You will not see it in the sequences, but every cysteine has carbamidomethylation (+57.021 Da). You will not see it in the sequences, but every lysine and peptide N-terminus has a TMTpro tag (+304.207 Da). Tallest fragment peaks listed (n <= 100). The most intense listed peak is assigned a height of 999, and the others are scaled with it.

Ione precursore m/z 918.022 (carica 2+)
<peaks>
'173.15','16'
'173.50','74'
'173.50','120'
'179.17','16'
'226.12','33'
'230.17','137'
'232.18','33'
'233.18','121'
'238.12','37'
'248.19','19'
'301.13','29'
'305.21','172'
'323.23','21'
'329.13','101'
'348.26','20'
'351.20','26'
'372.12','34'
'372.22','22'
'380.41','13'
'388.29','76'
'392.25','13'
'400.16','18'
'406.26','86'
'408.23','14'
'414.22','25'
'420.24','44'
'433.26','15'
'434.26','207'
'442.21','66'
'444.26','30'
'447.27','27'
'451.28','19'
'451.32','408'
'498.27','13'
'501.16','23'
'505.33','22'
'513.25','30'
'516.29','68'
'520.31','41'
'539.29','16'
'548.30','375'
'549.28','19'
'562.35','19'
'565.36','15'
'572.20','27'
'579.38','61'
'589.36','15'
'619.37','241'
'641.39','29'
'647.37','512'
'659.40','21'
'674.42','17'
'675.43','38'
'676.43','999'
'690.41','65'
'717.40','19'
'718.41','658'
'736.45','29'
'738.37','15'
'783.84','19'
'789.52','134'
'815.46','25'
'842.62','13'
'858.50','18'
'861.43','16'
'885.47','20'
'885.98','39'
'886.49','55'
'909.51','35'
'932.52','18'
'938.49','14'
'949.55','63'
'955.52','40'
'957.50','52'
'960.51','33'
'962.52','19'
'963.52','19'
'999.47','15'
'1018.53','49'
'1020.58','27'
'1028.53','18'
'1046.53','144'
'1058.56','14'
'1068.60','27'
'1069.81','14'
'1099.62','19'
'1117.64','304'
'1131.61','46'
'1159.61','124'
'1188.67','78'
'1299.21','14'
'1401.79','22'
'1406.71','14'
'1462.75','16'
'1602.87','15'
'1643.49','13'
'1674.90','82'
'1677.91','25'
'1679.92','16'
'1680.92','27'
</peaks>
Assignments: 451.32 [y1+ +K], 579.38 [y2+ +Q], 676.43 [y3+ +P], 789.52 [y4+ +L], 949.55 [y5+ +C], 1020.58 [y6+ +A], 1117.64 [y7+ +P], 1188.67 [y8+ +A], 1401.79 [y10+ +NV], 434.26 [b1+ +E], 548.30 [b2+ +N], 647.37 [b3+ +V], 718.41 [b4+ +A], 815.46 [b5+ +P], 886.49 [b6+ +A], 1046.53 [b7+ +C], 1159.61 [b8+ +L], 562.35 [y2-NH3+], 659.40 [y3-NH3+], 932.52 [y5-NH3+], 406.26 [a1+], 520.31 [a2+], 619.37 [a3+], 690.41 [a4+], 858.50 [a6+], 1018.53 [a7+], 1131.61 [a8+], 909.51 [prec-NH3++], 226.12 [internal-PQ], 329.13 [internal-PAC], 400.16 [internal-APAC], 442.21 [internal-PACL], 305.21 [tag ion]
Match: ENVAPACLPQK
Confidence in the match: high, 99%
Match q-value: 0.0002
Neutral mass: 1834.029 Da
Stretches of unproven order: none

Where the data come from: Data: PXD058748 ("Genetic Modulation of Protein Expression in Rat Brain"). Derived from Rattus norvegicus. Sample conditions: material: whole brain. Digestion of the proteins employed trypsin. Precursors were fragmented using HCD; instrument: Orbitrap Fusion.